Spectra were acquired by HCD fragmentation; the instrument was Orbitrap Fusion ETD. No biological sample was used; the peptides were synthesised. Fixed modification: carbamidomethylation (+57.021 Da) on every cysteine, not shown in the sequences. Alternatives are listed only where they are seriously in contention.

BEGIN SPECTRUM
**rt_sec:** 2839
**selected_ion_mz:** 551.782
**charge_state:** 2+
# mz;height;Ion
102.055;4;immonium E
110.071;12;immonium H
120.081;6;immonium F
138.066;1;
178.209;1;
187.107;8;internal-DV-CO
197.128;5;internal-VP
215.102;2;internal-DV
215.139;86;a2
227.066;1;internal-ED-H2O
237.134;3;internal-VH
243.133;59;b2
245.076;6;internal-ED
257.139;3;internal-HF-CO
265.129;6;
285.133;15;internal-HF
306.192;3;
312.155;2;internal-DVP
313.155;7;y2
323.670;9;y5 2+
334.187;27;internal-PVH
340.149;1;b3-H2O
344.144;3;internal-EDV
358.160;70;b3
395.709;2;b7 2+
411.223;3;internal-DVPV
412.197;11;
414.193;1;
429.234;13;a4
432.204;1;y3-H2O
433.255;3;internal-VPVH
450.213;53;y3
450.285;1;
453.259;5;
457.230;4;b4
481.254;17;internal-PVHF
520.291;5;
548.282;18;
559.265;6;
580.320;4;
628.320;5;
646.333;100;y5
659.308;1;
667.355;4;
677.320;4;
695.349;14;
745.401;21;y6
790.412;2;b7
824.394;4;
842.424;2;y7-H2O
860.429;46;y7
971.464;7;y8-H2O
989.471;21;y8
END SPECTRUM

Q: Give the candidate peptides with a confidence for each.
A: LEDVPVHFF [0.99]

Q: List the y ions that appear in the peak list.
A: y2, y3, y5, y6, y7 and y8.

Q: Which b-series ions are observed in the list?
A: b2, b3, b4 and b7.

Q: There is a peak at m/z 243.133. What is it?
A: The ion at m/z 243.133 is b2, corresponding to the first 2 residues (LE), charge 1+.